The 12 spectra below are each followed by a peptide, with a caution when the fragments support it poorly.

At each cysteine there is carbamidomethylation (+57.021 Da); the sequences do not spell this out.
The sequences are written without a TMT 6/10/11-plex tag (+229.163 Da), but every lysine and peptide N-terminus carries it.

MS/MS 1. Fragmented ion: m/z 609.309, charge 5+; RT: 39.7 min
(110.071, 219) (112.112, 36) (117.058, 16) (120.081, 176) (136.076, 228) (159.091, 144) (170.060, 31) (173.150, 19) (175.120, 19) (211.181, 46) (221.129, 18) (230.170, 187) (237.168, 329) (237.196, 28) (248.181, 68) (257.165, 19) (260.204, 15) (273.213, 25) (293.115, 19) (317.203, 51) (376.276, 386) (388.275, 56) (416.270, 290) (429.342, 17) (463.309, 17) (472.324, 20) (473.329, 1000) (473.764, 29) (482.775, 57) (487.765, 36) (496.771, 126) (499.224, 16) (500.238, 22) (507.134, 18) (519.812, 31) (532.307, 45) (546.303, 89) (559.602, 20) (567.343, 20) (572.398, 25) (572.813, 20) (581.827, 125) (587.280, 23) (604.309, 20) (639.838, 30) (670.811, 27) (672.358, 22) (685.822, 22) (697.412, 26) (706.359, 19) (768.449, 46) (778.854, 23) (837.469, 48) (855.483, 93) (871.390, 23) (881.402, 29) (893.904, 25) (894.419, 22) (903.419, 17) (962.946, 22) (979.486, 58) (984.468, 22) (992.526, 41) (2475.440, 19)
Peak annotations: no assignments
Peptide call: not identified

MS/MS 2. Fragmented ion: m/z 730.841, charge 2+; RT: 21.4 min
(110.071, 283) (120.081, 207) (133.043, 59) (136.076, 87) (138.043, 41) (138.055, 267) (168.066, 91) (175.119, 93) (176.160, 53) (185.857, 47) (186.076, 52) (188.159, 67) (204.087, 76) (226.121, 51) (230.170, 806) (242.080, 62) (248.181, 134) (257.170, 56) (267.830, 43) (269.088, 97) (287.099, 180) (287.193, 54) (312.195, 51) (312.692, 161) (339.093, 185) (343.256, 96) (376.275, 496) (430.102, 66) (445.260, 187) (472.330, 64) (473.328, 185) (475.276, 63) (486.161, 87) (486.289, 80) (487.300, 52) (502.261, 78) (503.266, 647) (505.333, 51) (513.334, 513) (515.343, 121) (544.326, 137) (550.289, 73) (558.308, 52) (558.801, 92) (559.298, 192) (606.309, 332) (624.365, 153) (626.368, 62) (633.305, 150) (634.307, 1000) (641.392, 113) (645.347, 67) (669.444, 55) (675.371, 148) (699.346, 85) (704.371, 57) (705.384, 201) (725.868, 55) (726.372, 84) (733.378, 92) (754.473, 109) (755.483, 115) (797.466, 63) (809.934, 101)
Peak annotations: no assignments
Peptide call: none found

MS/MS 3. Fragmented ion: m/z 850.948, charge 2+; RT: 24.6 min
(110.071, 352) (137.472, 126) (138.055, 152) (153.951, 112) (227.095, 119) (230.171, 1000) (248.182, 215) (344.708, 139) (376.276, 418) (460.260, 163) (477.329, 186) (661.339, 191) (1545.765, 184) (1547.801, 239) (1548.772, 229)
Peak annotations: no assignments
Peptide call: none found

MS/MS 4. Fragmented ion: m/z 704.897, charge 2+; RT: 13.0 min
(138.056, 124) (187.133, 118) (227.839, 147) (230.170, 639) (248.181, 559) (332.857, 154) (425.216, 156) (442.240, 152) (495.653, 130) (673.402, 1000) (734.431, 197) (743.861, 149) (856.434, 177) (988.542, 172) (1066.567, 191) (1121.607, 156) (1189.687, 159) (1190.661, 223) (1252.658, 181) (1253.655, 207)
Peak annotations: no assignments
Peptide call: not identified

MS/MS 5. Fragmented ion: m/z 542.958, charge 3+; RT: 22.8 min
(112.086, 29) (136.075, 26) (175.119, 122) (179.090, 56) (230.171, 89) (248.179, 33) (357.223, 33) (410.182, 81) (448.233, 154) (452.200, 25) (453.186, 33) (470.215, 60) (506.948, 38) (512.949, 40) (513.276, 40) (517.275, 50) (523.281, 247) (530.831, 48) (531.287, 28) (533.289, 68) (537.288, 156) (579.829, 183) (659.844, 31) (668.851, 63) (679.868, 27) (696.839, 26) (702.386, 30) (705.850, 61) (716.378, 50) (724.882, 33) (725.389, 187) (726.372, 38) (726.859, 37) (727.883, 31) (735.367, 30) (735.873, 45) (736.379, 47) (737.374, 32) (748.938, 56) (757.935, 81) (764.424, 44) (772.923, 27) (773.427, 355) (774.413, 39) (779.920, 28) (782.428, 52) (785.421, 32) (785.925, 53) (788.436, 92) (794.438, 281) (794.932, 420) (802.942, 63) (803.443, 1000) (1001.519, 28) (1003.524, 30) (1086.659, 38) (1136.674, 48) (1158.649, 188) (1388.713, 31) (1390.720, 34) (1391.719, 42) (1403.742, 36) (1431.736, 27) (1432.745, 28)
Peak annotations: no assignments
Peptide call: unassigned

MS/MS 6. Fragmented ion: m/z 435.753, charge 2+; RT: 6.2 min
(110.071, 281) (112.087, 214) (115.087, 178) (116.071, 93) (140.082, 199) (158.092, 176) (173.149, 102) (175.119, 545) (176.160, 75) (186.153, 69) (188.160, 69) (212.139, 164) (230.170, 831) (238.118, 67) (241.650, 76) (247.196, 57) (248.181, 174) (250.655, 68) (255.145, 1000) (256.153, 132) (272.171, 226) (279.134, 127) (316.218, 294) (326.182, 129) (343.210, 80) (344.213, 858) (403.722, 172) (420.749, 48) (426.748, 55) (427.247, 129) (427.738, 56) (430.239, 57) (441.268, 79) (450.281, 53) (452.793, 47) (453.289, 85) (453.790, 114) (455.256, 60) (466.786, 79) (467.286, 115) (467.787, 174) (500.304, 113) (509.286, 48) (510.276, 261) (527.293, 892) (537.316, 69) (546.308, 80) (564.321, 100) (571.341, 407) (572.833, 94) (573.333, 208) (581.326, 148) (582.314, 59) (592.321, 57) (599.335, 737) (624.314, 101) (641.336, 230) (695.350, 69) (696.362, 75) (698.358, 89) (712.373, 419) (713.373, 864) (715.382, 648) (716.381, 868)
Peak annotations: y1 +R = 175.119, y2 +P = 272.171, y3 +A = 343.210, y4 +S = 430.239, y5 +P = 527.293, b2 +GG = 344.213, b3 +P = 441.268, b5 +SA = 599.335, y1-NH3 = 158.092, y2-NH3 = 255.145, y3-NH3 = 326.182, y5-H2O = 509.286, b5-H2O = 581.326, a2 = 316.218, a5 = 571.341, precursor-H2O^2+ = 426.748, immonium R-NH3 = 112.087, intact tag = 230.170
Peptide call: GGPSAPR
Estimated confidence: 0.65

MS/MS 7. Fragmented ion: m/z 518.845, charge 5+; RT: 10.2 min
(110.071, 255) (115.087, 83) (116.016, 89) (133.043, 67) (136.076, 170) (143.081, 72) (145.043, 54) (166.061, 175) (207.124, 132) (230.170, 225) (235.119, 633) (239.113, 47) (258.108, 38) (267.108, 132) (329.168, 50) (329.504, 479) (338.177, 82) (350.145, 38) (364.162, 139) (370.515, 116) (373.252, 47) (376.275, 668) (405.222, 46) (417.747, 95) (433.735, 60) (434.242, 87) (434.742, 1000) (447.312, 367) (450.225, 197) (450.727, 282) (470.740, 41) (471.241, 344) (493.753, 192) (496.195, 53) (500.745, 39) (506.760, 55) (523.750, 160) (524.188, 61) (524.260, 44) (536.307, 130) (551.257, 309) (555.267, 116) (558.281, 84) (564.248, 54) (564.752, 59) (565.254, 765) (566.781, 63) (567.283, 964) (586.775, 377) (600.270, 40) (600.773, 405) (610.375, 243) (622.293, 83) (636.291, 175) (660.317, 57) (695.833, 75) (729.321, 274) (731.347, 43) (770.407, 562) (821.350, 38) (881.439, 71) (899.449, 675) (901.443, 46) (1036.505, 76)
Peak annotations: no assignments
Peptide call: unknown

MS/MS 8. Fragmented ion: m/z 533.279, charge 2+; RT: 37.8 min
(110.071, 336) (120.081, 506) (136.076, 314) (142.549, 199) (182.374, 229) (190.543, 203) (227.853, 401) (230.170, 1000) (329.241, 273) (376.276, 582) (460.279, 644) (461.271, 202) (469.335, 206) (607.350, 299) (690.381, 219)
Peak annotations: no assignments
Peptide call: no reliable match

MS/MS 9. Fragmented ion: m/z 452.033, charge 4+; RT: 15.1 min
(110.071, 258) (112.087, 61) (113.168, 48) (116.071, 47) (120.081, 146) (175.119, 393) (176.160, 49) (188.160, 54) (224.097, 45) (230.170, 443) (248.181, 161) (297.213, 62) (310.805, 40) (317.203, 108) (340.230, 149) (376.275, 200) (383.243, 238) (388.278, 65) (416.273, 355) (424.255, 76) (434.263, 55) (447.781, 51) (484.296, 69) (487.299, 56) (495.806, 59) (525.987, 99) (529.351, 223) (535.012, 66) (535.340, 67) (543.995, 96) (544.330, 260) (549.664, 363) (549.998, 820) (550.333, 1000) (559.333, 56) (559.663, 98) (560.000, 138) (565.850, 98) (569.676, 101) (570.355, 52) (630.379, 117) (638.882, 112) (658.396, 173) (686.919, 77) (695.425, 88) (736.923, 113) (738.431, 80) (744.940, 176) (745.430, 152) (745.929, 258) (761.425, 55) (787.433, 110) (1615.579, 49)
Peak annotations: y1 +R = 175.119, y3^3+ +KK = 297.213, y4^3+ +E = 340.230, y5^3+ +E = 383.243, y6^2+ +E = 638.882, y7^2+ +L = 695.425, b1 +S = 317.203, b2 +V = 416.273, b3 +L = 529.351, b4 +E = 658.396, b5 +E = 787.433, b8^3+ +EKK = 544.330, y5-NH3^2+ = 565.850, y6-NH3^2+ = 630.379, y7-NH3^2+ = 686.919, a2 = 388.278, precursor-NH3^4+ = 447.781, immonium R-NH3 = 112.087, intact tag = 230.170
Peptide call: SVLEEEKKR
Estimated confidence: 0.95

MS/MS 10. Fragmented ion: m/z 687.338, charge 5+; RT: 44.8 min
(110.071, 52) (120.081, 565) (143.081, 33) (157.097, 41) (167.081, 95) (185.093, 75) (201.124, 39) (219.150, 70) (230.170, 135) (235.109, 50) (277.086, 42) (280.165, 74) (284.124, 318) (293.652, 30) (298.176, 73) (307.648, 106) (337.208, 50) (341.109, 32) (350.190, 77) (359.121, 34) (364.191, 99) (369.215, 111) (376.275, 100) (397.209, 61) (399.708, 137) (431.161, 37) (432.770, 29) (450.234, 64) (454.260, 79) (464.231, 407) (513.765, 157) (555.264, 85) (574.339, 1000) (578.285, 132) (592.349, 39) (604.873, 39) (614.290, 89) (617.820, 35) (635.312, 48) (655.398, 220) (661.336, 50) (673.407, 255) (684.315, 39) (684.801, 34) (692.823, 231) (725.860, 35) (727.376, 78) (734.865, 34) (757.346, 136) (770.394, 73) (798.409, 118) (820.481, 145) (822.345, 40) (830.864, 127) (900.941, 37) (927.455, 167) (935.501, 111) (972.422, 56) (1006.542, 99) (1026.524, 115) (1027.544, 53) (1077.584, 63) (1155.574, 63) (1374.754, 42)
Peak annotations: y1 +K = 376.275, y3 +ES = 592.349, b2 +SH = 454.260, b3 +C = 614.290, b3^2+ = 307.648, b4 +I = 727.376, b4^2+ = 364.191, b5 +A = 798.409, b5^2+ = 399.708, b6 +E = 927.455, b6^2+ = 464.231, b7 +V = 1026.524, b7^2+ = 513.765, b8 +E = 1155.574, b8^2+ = 578.285, b9^2+ +N = 635.312, b10^2+ +D = 692.823, b11^2+ +E = 757.346, y3-H2O = 574.339, y4-H2O = 673.407, y4-H2O^2+ = 337.208, y5-H2O = 820.481, y6-H2O = 935.501, y7-H2O = 1006.542, y8-H2O = 1077.584, y11-H2O = 1374.754, b10-NH3^2+ = 684.315, int. AA = 143.081, int. PS-CO = 157.097, int. PS-H2O = 167.081, int. PS = 185.093, int. SL = 201.124, int. LPS-H2O = 280.165, int. PAD = 284.124, int. LPS = 298.176, int. END-H2O = 341.109, int. END = 359.121, int. PSLA = 369.215, int. PADL = 397.209, immonium H = 110.071, immonium F = 120.081, intact tag = 230.170
Peptide call: SHCIAEVENDEMPADLPSLAADFVESK
Estimated confidence: 0.90

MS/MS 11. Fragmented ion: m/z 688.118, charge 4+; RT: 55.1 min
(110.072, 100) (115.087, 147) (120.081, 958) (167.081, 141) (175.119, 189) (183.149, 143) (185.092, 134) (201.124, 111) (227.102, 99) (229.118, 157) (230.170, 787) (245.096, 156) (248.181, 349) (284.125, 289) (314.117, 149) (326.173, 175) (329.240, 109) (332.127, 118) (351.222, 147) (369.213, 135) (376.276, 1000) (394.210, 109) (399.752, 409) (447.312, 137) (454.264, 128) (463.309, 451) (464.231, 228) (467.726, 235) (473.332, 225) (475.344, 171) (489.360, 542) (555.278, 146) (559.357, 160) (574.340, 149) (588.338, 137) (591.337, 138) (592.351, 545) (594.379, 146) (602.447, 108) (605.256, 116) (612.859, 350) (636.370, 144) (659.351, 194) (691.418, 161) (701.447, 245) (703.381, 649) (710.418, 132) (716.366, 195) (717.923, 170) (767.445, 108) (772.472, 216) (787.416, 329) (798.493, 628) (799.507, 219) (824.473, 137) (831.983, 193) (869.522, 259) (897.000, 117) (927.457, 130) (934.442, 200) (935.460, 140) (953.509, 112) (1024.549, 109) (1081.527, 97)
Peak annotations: y1 +K = 376.276, y2 +V = 475.344, y4 +PE = 701.447, y4^2+ = 351.222, y5 +P = 798.493, y5^2+ = 399.752, b5 = 659.351, b6 +G = 716.366, b7 +A = 787.416, b8 +M[+15.9949] = 934.442, b9 +F = 1081.527, y9-H2O^2+ = 612.859, int. PM[+15.9949]S-H2O = 314.117, int. PEV = 326.173, int. PM[+15.9949]S = 332.127, immonium F = 120.081, intact tag = 230.170
Peptide call: GTEAAGAM[+15.9949]FLEAIPM[+15.9949]SIPPEVK
Estimated confidence: 0.90

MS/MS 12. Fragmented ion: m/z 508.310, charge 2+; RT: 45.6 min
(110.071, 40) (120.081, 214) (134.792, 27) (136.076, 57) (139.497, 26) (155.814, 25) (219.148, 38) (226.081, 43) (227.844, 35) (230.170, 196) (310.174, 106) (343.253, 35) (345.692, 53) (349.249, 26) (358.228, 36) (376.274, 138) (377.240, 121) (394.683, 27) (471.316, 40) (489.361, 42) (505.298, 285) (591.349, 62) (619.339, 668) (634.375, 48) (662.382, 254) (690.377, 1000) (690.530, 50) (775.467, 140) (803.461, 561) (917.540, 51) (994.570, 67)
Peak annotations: no assignments
Peptide call: none found

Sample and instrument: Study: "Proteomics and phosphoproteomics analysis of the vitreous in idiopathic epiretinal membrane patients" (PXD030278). The sample comes from Homo sapiens. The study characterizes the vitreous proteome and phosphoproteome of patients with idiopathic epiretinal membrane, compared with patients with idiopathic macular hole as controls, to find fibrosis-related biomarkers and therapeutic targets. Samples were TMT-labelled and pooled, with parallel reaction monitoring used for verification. Sample conditions: material: vitreous humor. Proteins were digested with trypsin. The instrument was Orbitrap Exploris 480, and the fragmentation method was HCD.